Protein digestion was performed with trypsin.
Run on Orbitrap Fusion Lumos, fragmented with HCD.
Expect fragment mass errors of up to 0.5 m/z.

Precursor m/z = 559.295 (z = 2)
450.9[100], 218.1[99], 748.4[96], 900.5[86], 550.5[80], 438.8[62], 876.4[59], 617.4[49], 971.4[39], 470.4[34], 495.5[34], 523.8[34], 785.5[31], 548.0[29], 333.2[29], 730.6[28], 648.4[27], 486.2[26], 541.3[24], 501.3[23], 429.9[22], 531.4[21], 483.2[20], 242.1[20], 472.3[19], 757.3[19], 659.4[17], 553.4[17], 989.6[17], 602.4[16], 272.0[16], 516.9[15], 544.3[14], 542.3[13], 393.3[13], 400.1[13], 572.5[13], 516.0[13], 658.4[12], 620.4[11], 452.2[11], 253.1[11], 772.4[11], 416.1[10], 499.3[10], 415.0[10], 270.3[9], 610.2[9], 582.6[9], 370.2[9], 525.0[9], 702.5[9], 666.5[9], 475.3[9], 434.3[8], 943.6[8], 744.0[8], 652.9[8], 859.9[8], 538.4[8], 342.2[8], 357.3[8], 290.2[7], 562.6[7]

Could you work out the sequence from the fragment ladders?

For the precursor at m/z 559.295 in charge state 2+, the neutral mass is 1116.575 Da.

In the y series, reading runs from the C-terminus and begins at water plus a proton (19.018):
y2 218.1: +199.1 = maybe A + K/Q; order not shown
y3 333.2: +115.1 = D
y4 470.4: +137.2 = H
y5 617.4: +147.0 = F
y6 748.4: +131.0 = M
y7 876.4: +128.0 = K/Q
y8 989.6: +113.2 = L/I
Remaining mass between the last y ion and MH+: 128.0 = maybe K/Q, or A + G; order not shown

b ladder (N-terminus first), start = proton (1.007):
b 242.1: +241.1 = maybe K/Q + L/I; order not shown
b 370.2: +128.1 = K/Q
b 501.3: +131.1 = M
b 648.4: +147.1 = F
b 785.5: +137.1 = H
b 900.5: +115.0 = D
b 971.4: +70.9 = A
Whole peptide (MH+, less water) minus the last b ion: 128.2 = K/Q

Partial sequence: [128.0 Da]L(K/Q)MFHDA(K/Q). Any L could be I.

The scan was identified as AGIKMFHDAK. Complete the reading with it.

128.0: AG, 128.059 by calculation
Total: 1116.575 Da calculated, 1116.575 Da from the precursor.

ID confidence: 99%
Assignments: y2 = 218.1, b3 = 242.1, y3 = 333.2, a4 = 342.2, b4 = 370.2, y7++ = 438.8, b8++ = 450.9, y4 = 470.4, b5-H2O = 483.2, y8++ = 495.5, b5 = 501.3, y9++ = 523.8, prec-H2O++ = 550.5, y5 = 617.4, b6 = 648.4, y6 = 748.4, b7 = 785.5, y7 = 876.4, b8 = 900.5, b9 = 971.4, y8 = 989.6